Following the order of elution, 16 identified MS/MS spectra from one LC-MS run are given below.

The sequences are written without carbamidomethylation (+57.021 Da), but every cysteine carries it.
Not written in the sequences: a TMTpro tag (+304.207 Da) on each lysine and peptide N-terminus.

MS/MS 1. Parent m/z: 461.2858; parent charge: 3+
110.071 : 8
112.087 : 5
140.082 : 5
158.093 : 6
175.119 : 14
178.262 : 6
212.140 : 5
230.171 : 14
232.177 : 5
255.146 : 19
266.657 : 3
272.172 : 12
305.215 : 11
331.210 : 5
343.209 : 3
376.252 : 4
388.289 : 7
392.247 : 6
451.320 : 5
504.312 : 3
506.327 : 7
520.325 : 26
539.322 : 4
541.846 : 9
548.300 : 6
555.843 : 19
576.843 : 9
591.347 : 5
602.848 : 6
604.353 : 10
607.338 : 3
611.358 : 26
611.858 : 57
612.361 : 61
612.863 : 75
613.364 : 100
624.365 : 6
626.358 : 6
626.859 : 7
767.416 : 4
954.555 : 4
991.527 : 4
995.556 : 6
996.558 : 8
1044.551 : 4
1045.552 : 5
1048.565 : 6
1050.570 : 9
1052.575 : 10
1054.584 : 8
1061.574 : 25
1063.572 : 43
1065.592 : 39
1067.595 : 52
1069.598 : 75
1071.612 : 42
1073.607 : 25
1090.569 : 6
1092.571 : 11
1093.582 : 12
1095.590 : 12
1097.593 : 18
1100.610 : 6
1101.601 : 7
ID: STGGKAPR 90%
Intensity explained: 12%; Residues the ladder does not order: T2-G4
Fragment annotation: 112.087 R-NH3 immonium; 158.093 y1-NH3; 175.119 y1; 255.146 y2-NH3; 272.172 y2; 305.215 intact tag; 343.209 y3; 392.247 b1; 520.325 b5^2; 555.843 b6^2; 607.338 b4

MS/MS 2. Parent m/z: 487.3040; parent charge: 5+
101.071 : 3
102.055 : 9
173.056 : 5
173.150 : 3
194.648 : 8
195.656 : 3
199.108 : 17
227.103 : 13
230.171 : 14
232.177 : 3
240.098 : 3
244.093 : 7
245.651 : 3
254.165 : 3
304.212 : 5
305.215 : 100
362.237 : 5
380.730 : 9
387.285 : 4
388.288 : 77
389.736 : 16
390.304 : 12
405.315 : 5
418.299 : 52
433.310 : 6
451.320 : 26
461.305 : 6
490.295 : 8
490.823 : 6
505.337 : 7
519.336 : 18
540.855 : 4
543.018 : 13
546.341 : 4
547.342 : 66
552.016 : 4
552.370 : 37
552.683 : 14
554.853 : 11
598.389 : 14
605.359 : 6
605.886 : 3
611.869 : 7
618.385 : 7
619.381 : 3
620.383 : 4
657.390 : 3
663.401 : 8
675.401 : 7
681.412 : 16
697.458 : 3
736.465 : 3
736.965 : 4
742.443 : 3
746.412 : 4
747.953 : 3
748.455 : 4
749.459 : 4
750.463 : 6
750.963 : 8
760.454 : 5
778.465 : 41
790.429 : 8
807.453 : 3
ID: LEAGDKKPETK 99%
Intensity explained: 62%; Residues the ladder does not order: none
Fragment annotation: 102.055 E immonium; 173.056 int(GD); 199.108 int(PE-CO); 227.103 int(PE); 244.093 int(AGD); 305.215 intact tag; 380.730 y4-H2O^2; 389.736 y4^2; 390.304 a1; 418.299 b1; 433.310 y1-H2O; 451.320 y1; 547.342 b2; 552.370 y2; 605.359 int(GDK); 605.886 y5^2; 611.869 b6^2; 618.385 b3; 657.390 b4-H2O; 663.401 y3-H2O; 675.401 b4; 681.412 y3; 760.454 y4-H2O; 778.465 y4; 790.429 b5

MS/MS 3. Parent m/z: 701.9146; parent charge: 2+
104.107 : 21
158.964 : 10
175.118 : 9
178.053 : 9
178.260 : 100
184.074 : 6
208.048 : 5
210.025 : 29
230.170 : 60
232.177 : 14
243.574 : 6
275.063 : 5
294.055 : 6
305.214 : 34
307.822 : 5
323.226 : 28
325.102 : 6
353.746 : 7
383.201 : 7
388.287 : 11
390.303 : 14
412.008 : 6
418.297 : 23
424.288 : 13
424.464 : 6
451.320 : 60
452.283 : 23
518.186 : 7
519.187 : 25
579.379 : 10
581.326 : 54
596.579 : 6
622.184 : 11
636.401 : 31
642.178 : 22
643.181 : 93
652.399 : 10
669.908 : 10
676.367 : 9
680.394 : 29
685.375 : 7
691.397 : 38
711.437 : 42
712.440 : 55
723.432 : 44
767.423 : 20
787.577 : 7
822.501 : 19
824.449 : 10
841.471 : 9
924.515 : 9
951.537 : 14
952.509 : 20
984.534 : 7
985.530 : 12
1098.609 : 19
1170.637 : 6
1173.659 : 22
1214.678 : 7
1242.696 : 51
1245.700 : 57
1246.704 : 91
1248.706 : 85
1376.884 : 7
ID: FEVSGQK 99%
Intensity explained: 27%; Residues the ladder does not order: none
Fragment annotation: 305.214 intact tag; 424.288 a1; 451.320 y1; 452.283 b1; 579.379 y2; 581.326 b2; 636.401 y3; 652.399 a3; 680.394 b3; 723.432 y4; 767.423 b4; 822.501 y5; 824.449 b5; 924.515 a6; 951.537 y6; 952.509 b6

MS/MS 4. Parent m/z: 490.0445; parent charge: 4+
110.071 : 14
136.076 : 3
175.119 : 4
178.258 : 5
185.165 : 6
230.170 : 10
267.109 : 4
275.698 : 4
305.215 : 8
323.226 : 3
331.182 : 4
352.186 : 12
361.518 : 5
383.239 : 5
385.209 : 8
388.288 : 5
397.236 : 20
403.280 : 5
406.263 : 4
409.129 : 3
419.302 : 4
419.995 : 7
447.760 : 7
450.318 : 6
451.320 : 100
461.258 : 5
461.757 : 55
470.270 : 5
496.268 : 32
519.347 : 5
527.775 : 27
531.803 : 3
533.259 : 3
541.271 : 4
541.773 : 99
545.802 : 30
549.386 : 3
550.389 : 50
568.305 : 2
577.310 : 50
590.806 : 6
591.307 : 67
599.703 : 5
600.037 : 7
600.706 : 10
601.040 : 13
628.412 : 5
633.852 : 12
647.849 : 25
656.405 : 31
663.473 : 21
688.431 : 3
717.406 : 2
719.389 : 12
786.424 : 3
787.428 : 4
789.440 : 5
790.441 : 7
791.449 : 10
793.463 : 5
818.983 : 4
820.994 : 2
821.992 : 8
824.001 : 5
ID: TLHHECVILVK 99%
Intensity explained: 58%; Residues the ladder does not order: none
Fragment annotation: 110.071 H immonium; 267.109 int(HE); 275.698 y2^2; 305.215 intact tag; 361.518 b6^3; 397.236 b4^2; 406.263 b1; 451.320 y1; 461.757 b5^2; 519.347 b2; 541.773 b6^2; 550.389 y2; 591.307 b7^2; 628.412 a3; 647.849 b8^2; 656.405 b3; 663.473 y3; 793.463 b4

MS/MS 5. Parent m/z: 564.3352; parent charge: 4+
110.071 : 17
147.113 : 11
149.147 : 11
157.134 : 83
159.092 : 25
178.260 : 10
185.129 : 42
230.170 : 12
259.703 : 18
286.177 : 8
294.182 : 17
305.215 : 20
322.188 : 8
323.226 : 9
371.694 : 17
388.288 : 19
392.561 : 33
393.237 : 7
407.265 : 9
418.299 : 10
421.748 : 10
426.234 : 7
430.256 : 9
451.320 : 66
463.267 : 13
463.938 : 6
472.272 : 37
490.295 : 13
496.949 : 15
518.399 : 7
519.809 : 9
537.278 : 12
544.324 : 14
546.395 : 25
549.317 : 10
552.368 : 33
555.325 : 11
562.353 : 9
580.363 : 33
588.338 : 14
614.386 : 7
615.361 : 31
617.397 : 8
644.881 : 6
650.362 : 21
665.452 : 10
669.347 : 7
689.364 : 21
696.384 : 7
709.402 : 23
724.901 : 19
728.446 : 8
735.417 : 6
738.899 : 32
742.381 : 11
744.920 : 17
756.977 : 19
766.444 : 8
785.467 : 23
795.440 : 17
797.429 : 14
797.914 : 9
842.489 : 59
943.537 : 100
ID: GQHDPDRPIGVLLTK 99%
Intensity explained: 23%; Residues the ladder does not order: G1-Q2, H3-D4, P5-G10
Fragment annotation: 110.071 H immonium; 305.215 intact tag; 371.694 b4^2; 451.320 y1; 490.295 b2; 552.368 y2; 665.452 y3; 689.364 b10^2; 738.899 b11^2; 742.381 b4; 756.977 y11^2; 795.440 b12^2

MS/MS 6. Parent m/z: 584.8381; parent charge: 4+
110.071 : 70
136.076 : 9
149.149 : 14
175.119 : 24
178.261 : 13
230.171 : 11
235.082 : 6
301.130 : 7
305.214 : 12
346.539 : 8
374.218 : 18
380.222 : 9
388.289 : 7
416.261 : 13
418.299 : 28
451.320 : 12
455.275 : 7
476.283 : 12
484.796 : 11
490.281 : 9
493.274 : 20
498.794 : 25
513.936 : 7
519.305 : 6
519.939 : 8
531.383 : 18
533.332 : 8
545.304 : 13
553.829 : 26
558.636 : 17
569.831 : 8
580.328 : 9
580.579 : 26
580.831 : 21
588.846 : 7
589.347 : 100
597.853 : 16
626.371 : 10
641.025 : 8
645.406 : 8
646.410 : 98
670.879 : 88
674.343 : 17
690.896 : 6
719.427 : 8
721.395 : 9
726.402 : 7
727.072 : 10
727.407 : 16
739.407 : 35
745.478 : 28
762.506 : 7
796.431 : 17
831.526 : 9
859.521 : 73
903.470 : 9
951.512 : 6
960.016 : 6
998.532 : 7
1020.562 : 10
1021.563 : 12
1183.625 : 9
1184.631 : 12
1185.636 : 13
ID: LIDVNHYAKEEVAAR 99%
Intensity explained: 71%; Residues the ladder does not order: V12-A14
Fragment annotation: 110.071 H immonium; 136.076 Y immonium; 175.119 y1; 301.130 int(HY); 305.214 intact tag; 416.261 y4; 418.299 b1; 490.281 b6-NH3^2; 493.274 y10^3; 498.794 b6^2; 531.383 b2; 545.304 y5; 553.829 y7^2; 580.328 b7^2; 580.579 prec-NH3^4; 580.831 y8-NH3^2; 589.347 y8^2; 641.025 b11^3; 646.410 b3; 670.879 y9^2; 674.343 y6; 739.407 y10^2; 745.478 b4; 796.431 y11^2; 831.526 a5; 859.521 b5; 903.470 y13^2; 951.512 y14-NH3^2; 960.016 y14^2

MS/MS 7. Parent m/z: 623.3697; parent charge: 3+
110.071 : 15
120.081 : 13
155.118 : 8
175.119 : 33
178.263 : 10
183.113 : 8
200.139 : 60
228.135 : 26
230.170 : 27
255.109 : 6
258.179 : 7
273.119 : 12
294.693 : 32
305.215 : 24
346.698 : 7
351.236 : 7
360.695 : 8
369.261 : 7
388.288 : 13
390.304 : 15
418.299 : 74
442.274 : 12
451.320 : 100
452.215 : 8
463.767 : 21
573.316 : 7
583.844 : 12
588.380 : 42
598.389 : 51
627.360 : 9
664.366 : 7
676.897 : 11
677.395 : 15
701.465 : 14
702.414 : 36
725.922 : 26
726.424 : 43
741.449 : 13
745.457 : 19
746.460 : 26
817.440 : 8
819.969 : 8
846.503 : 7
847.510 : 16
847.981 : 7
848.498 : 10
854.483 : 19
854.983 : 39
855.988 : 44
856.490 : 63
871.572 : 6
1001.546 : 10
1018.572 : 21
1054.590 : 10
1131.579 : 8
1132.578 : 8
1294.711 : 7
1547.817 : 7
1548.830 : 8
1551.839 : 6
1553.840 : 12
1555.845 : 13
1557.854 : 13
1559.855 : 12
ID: KQWDSVVLER 90%
Intensity explained: 17%; Residues the ladder does not order: Q2-W3, L8-E9
Fragment annotation: 175.119 y1; 305.215 intact tag; 369.261 b1^2; 583.844 b4^2; 627.360 b5^2; 676.897 b6^2; 677.395 b6^2 iso1; 702.414 y6; 726.424 b7^2; 817.440 y7; 1131.579 y9; 1132.578 y9 iso1
Probably mixed in: LPPEQGAGLLHK/3 at m/z 623.38, with 451.320 y1; 588.380 y2; 701.465 y3; 741.449 b4; 871.572 y5; 1054.590 b8

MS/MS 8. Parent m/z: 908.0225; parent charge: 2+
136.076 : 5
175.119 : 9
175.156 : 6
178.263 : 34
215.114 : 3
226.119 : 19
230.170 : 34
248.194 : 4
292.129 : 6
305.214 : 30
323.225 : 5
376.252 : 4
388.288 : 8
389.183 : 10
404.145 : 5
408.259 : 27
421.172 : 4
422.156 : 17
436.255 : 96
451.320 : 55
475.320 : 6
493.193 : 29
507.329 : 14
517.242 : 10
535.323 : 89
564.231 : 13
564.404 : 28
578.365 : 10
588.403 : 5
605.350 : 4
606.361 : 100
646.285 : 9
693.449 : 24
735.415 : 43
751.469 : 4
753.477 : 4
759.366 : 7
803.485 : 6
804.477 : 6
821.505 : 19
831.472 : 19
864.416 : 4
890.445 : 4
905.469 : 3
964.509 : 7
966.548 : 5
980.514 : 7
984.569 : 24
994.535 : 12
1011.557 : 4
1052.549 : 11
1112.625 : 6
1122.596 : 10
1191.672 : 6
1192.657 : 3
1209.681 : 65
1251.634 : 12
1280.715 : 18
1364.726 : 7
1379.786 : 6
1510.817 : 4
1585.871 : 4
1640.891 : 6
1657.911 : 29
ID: MVAPQYQELK 99%
Intensity explained: 70%; Residues the ladder does not order: none
Fragment annotation: 136.076 Y immonium; 226.119 int(PQ); 292.129 int(QY); 305.214 intact tag; 389.183 int(PQY); 408.259 a1; 421.172 int(YQE); 436.255 b1; 451.320 y1; 507.329 a2; 517.242 int(PQYQ); 535.323 b2; 564.404 y2; 578.365 a3; 605.350 y7^2; 606.361 b3; 646.285 int(PQYQE); 693.449 y3; 759.366 int(PQYQEL); 804.477 y4-NH3; 821.505 y4; 831.472 b5; 984.569 y5; 994.535 b6; 1112.625 y6; 1122.596 b7; 1191.672 y7-H2O; 1192.657 y7-NH3; 1209.681 y7; 1251.634 b8; 1280.715 y8; 1364.726 b9; 1379.786 y9

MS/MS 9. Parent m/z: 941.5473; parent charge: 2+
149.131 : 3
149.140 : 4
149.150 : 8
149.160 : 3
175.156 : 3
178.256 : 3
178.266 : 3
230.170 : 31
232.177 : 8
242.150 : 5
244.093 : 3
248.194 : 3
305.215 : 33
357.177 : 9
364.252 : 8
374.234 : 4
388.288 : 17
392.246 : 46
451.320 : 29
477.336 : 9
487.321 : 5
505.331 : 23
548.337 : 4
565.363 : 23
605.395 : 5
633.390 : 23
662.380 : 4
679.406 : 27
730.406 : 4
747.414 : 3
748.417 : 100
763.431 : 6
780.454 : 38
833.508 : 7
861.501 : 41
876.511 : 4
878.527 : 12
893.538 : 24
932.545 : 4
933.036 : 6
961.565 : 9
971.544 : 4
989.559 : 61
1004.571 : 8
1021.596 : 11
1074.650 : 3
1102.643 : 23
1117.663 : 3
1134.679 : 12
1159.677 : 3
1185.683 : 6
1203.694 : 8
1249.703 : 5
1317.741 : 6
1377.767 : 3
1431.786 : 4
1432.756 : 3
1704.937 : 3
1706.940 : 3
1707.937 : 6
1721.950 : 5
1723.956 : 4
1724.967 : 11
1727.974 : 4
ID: SLQDLQLTNNK 99%
Intensity explained: 82%; Residues the ladder does not order: none
Fragment annotation: 242.150 int(LQ); 244.093 int(QD); 305.215 intact tag; 357.177 int(LQD); 364.252 a1; 392.246 b1; 451.320 y1; 477.336 a2; 487.321 b2-H2O; 505.331 b2; 548.337 y2-NH3; 565.363 y2; 605.395 a3; 633.390 b3; 662.380 y3-NH3; 679.406 y3; 730.406 b4-H2O; 748.417 b4; 763.431 y4-NH3; 780.454 y4; 833.508 a5; 861.501 b5; 876.511 y5-NH3; 893.538 y5; 932.545 prec-H2O^2; 933.036 prec-NH3^2; 961.565 a6; 971.544 b6-H2O; 989.559 b6; 1004.571 y6-NH3; 1021.596 y6; 1074.650 a7; 1102.643 b7; 1117.663 y7-NH3; 1134.679 y7; 1185.683 b8-H2O; 1203.694 b8; 1249.703 y8; 1317.741 b9; 1377.767 y9; 1431.786 b10

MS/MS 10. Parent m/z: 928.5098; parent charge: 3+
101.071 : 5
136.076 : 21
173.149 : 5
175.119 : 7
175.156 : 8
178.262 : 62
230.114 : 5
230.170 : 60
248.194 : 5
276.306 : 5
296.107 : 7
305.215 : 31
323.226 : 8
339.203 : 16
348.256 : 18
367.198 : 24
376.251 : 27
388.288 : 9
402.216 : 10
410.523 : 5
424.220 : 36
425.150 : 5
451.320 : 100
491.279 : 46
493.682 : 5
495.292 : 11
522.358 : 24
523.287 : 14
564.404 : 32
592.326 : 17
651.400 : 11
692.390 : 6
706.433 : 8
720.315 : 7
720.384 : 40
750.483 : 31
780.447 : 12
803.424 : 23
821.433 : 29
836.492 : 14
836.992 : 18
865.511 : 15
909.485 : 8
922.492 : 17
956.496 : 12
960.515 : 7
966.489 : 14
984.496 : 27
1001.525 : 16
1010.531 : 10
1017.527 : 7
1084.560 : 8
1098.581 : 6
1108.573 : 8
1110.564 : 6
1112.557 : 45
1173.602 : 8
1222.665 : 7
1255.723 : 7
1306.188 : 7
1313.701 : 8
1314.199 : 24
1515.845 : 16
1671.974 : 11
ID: ADTQTYQPYNKDWIK 99%
Intensity explained: 57%; Residues the ladder does not order: P8-Y9, N10-K11
Fragment annotation: 101.071 Q immonium; 136.076 Y immonium; 230.114 int(TQ); 305.215 intact tag; 348.256 a1; 376.251 b1; 451.320 y1; 491.279 b2; 564.404 y2; 592.326 b3; 692.390 a4; 706.433 y6^2; 720.384 b4; 750.483 y3; 803.424 b5-H2O; 821.433 b5; 836.492 y8^2; 836.992 y8^2 iso1; 865.511 y4; 922.492 int(PYNKD); 956.496 a6; 966.489 b6-H2O; 984.496 b6; 1017.527 b12^2; 1084.560 a7; 1108.573 int(PYNKDW); 1110.564 b13^2; 1112.557 b7; 1671.974 y8

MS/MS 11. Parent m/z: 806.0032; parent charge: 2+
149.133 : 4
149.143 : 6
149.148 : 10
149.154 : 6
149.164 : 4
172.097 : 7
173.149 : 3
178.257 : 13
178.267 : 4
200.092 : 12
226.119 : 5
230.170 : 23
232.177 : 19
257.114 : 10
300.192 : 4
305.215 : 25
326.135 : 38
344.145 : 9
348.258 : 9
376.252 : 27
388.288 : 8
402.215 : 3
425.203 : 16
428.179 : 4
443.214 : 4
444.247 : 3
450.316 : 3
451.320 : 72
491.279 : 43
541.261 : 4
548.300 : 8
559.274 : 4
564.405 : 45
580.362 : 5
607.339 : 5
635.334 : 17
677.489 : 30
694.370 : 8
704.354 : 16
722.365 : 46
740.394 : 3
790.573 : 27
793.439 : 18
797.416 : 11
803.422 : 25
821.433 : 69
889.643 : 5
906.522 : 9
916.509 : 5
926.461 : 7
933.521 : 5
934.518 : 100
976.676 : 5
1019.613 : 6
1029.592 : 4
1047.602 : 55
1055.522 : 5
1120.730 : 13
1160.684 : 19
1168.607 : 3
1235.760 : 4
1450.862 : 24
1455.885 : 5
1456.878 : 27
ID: ADGSSVLIIK 99%
Intensity explained: 69%; Residues the ladder does not order: none
Fragment annotation: 300.192 int(SVL); 305.215 intact tag; 348.258 a1; 376.252 b1; 451.320 y1; 491.279 b2; 548.300 b3; 564.405 y2; 607.339 a4; 635.334 b4; 677.489 y3; 694.370 a5; 704.354 b5-H2O; 722.365 b5; 790.573 y4; 793.439 a6; 803.422 b6-H2O; 821.433 b6; 889.643 y5; 906.522 a7; 916.509 b7-H2O; 934.518 b7; 976.676 y6; 1019.613 a8; 1029.592 b8-H2O; 1047.602 b8; 1120.730 y8; 1160.684 b9; 1235.760 y9

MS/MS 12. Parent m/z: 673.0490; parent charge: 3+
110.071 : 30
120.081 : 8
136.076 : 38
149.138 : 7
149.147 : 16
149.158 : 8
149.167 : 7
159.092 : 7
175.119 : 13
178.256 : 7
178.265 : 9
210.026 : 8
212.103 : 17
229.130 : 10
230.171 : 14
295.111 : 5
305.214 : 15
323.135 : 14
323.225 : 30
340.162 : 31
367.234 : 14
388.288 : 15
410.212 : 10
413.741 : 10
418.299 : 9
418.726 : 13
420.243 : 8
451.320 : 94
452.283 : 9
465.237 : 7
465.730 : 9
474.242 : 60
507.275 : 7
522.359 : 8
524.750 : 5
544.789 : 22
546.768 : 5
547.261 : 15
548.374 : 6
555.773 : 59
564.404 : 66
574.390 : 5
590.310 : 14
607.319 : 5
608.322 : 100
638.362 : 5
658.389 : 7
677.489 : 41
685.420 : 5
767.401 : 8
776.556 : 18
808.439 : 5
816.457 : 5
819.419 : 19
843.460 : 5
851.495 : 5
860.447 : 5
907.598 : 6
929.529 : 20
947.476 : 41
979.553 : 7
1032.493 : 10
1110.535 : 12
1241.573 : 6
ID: DSTPNQYMVLIK 99%
Intensity explained: 49%; Residues the ladder does not order: P4-N5
Fragment annotation: 136.076 Y immonium; 212.103 int(PN); 295.111 int(YM); 305.214 intact tag; 340.162 int(PNQ); 420.243 b1; 451.320 y1; 507.275 b2; 564.404 y2; 590.310 b3-H2O; 608.322 b3; 677.489 y3; 776.556 y4; 819.419 b5; 907.598 y5; 947.476 b6; 1110.535 b7; 1241.573 b8

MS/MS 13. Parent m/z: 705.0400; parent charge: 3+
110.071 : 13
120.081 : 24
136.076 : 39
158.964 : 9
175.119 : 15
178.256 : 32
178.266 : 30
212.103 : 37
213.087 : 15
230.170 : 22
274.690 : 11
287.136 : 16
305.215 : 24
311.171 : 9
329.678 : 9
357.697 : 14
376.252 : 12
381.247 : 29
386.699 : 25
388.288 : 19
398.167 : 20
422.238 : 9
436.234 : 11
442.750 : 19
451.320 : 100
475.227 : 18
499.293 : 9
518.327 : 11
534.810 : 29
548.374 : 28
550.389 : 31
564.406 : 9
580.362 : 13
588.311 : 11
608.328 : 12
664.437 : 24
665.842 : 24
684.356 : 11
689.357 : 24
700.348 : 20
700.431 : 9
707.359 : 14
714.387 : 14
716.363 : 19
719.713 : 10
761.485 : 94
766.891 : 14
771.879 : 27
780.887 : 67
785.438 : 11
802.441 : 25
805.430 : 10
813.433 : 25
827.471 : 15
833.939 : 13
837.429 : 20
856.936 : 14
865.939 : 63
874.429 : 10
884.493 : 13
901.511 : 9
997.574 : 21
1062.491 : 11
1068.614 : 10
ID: TYCFDAFPNIEK 90%
Intensity explained: 16%; Residues the ladder does not order: T1-A6, F7-I10
Fragment annotation: 120.081 F immonium; 136.076 Y immonium; 305.215 intact tag; 451.320 y1; 580.362 y2; 684.356 y9-NH3^2; 1062.491 b6

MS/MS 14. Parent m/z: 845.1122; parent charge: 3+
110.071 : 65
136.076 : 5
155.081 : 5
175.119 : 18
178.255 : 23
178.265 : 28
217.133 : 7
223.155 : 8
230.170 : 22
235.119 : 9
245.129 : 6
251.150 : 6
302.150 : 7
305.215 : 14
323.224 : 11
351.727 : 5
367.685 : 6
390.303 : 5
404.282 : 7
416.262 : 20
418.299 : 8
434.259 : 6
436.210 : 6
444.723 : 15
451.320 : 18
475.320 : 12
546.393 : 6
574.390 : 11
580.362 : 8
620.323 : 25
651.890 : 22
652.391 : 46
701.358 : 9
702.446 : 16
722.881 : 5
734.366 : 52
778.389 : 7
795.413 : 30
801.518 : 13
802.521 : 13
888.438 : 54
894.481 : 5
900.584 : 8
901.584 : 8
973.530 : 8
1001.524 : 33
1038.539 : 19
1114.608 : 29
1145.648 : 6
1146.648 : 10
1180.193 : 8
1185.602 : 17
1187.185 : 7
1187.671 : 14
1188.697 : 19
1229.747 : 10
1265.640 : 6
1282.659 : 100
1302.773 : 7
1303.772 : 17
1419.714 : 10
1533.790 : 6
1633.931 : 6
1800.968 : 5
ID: EADNPGILHPFGSVPFGYGVR 99%
Intensity explained: 55%; Residues the ladder does not order: A2-D3, P5-G6, G12-S13, P15-V20
Fragment annotation: 110.071 H immonium; 136.076 Y immonium; 155.081 int(PG); 175.119 y1; 217.133 int(PF-CO); 223.155 int(LH-CO); 235.119 int(HP); 245.129 int(PF); 251.150 int(LH); 302.150 int(PFG); 305.215 intact tag; 434.259 b1; 620.323 b3; 701.358 y13-H2O^2; 734.366 b4; 778.389 y7-NH3; 795.413 y7; 888.438 b6; 894.481 y8; 973.530 a7; 1001.524 b7; 1038.539 y10; 1114.608 b8; 1185.602 y11; 1265.640 y12-NH3; 1282.659 y12; 1419.714 y13
Probably mixed in: LGVQVVITDPEKLDQIR/3 at m/z 844.51, with 416.262 y3; 475.320 b2; 574.390 b3; 702.446 b4; 801.518 b5; 900.584 b6; 1229.747 b9; 1302.773 y8

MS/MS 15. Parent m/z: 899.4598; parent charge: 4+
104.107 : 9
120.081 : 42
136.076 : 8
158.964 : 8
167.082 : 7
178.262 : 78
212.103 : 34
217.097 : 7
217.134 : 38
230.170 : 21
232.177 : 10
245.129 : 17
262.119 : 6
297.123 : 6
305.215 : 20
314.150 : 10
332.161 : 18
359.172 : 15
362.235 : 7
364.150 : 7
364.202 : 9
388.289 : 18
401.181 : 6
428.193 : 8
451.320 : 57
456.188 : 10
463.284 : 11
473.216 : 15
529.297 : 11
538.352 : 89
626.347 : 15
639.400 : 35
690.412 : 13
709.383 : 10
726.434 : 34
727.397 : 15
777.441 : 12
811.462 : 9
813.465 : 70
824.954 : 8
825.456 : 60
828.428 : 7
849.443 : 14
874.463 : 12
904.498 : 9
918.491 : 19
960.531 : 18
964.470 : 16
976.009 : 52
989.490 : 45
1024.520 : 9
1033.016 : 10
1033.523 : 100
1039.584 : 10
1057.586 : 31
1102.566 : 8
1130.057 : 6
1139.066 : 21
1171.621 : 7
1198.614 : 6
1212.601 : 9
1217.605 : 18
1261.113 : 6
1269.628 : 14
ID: GTYTFDIDKWDDPNFNPFSSTSK 99%
Intensity explained: 80%; Residues the ladder does not order: P13-N14
Fragment annotation: 120.081 F immonium; 136.076 Y immonium; 212.103 int(PN); 217.134 int(PF-CO); 245.129 int(PF); 262.119 int(NF); 305.215 intact tag; 314.150 int(PFS-H2O); 332.161 int(PFS); 359.172 int(PNF); 362.235 b1; 364.150 int(TFD); 451.320 y1; 463.284 b2; 473.216 int(PNFN); 529.297 y7^2; 538.352 y2; 626.347 b3; 639.400 y3; 709.383 b4-H2O; 726.434 y4; 727.397 b4; 813.465 y5; 825.456 b9^2; 849.443 int(DKWD); 874.463 b5; 918.491 b10^2; 960.531 y6; 964.470 y14-H2O^2; 976.009 b11^2; 989.490 b6; 1024.520 b12-H2O^2; 1033.523 b12^2; 1039.584 y7-H2O; 1057.586 y7; 1102.566 b7; 1130.057 b14-H2O^2; 1139.066 b14^2; 1171.621 y8; 1212.601 b15^2; 1217.605 b8; 1261.113 b16-NH3^2; 1269.628 b16^2

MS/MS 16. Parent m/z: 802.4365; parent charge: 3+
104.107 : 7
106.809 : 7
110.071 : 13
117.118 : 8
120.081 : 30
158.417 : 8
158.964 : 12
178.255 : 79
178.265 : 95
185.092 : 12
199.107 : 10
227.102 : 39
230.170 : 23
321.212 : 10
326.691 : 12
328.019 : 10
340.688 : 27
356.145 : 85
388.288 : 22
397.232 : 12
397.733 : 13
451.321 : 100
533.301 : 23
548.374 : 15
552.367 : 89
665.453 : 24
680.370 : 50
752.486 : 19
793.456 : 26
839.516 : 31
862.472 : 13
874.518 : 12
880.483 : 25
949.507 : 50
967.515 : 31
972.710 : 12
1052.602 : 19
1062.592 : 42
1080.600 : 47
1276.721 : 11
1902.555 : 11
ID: NNFLSSLPEEMSSLTK 99%
Intensity explained: 64%; Residues the ladder does not order: N1-N2, P8-M11
Fragment annotation: 120.081 F immonium; 199.107 int(PE-CO); 227.102 int(PE); 356.145 int(PEE); 451.321 y1; 533.301 b2; 552.367 y2; 665.453 y3; 680.370 b3; 752.486 y4; 793.456 b4; 839.516 y5; 862.472 b5-H2O; 880.483 b5; 949.507 b6-H2O; 967.515 b6; 1052.602 a7; 1062.592 b7-H2O; 1080.600 b7

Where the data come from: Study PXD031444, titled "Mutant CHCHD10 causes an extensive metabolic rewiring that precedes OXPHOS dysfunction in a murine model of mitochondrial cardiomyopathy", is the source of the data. Sample species: Mus musculus. The sample: material: heart. Digestion was done with trypsin. Fragmentation: HCD; instrument: Orbitrap Fusion Lumos.